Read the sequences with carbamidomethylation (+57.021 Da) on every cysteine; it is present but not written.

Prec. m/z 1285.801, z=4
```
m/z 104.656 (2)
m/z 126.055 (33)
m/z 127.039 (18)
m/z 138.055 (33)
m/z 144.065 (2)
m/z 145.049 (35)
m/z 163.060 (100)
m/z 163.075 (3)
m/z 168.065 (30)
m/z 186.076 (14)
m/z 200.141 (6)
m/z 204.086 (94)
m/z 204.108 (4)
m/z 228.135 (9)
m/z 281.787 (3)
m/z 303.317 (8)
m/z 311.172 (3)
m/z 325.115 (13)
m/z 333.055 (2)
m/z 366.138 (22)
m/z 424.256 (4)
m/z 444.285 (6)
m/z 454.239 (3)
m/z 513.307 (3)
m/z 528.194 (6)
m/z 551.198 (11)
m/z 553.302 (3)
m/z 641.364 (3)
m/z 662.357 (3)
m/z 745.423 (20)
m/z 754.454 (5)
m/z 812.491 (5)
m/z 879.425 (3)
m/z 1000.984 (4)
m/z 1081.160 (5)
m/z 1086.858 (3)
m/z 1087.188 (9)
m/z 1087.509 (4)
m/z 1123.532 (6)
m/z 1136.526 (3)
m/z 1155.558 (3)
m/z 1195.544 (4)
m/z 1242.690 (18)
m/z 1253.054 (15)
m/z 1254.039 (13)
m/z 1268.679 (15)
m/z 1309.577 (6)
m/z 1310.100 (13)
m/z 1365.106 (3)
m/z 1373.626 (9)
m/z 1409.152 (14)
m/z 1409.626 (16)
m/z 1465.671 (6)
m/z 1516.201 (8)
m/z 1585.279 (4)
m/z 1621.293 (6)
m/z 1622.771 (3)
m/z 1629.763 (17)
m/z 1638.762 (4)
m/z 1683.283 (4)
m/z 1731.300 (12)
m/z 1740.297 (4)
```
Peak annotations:
y_4+: 444.285
y_7+ +PGF: 745.423
y_15++: 879.425
y_20++: 1195.544
y_21++ +D: 1253.054
y_22++ +I: 1309.577
y_24++ +AQ: 1409.152
y_25++ +L: 1465.671
y_26++ +T: 1516.201
b_2+ +NI: 228.135
b_5+ +TLA: 513.307
b_6+ +Q: 641.364
b_7+ +I: 754.454
b_12+: 1373.626
y_23-NH3++: 1365.106
b_3-H2O+: 311.172
b_4-H2O+: 424.256
a_2+: 200.141
HexNAc fragment oxonium: 138.055
HexNAc fragment oxonium: 144.065
HexNAc-2H2O oxonium: 168.065
HexNAc-H2O oxonium: 186.076
HexNAc oxonium: 204.086
HexHexNAc oxonium: 366.138
Hex2HexNAc oxonium: 528.194
Y0+++: 1086.858
Y0++: 1629.763
Y1++: 1731.300
Y0+++ isotope: 1087.188
ID: NITLAQIDCTENQDLCMEHNIPGFPSLK with an N-glycan of about 1882 Da, composition not settled
ID confidence: fairly confident, 90%
Other contenders: n/a

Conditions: Digestion enzyme: trypsin. Fragmentation type: HCD.